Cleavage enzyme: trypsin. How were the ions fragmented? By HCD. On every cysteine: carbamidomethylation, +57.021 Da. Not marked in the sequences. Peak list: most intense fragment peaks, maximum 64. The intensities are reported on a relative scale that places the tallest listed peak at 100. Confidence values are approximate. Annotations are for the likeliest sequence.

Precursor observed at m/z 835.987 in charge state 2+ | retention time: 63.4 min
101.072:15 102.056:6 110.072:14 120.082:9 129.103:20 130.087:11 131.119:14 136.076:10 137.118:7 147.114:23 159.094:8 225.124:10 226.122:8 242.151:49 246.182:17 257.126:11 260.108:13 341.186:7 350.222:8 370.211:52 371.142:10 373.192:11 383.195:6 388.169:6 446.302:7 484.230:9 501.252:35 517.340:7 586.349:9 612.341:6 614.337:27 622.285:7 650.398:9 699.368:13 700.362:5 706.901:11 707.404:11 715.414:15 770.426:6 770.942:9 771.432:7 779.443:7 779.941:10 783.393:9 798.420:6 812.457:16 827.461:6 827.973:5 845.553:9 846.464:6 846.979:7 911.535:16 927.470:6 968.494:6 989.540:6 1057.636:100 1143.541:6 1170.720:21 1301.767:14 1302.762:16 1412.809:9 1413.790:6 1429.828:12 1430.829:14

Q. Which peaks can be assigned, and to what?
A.
  147.114 y1
  246.182 y2
  446.302 y4
  517.340 y5
  845.553 y8
  1057.636 y10
  1170.720 y11
  1301.767 y12
  1429.828 y13
  715.414 y13^2
  779.443 y14^2
  242.151 b2
  370.211 b3
  501.252 b4
  614.337 b5
  129.103 y1-H2O
  130.087 y1-NH3
  350.222 y7-H2O^2
  1412.809 y13-NH3
  706.901 y13-NH3^2
  225.124 b2-NH3
  484.230 b4-NH3
  257.126 internal QQ
  260.108 internal QM
  341.186 internal PDK
  373.192 internal QML
  388.169 internal QQM
  612.341 internal PDKSIA
  101.072 imm. Q
  707.404 y13-NH3^2 13C
  779.941 y14^2 13C
  1302.762 y12 13C
  1430.829 y13 13C

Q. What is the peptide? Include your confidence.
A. IQQMLPDKSIASLVK (0.99)

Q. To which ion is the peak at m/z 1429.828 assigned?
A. The peak at m/z 1429.828 is assigned to y13, which represents the last 13 residues (QMLPDKSIASLVK), charge 1+.